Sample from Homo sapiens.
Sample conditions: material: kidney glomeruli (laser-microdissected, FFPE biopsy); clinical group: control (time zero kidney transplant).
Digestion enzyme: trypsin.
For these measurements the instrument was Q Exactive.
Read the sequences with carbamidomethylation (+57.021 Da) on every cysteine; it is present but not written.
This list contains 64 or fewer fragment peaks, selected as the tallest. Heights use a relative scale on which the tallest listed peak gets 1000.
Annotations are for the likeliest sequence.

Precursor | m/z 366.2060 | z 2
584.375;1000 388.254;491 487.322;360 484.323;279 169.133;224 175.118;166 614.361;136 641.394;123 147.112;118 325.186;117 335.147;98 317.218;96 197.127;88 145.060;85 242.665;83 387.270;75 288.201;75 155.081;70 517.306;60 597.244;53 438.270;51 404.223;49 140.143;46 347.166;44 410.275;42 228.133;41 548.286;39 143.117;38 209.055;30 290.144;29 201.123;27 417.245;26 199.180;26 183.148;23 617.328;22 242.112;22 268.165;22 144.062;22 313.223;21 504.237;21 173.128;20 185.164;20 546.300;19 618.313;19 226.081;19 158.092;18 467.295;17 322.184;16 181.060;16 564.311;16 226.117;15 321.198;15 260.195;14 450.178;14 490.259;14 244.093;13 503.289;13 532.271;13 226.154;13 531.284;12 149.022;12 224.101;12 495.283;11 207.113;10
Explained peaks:
| m/z | ion |
|---|---|
| 158.09 | y1-NH3 |
| 173.13 | a2 |
| 175.12 | y1 |
| 201.12 | b2 |
| 288.20 | y2 |
| 531.28 | y5 |
| 618.31 | y6 |
First choice: LSGEGLR, 50%
Neutral mass: 730.397 Da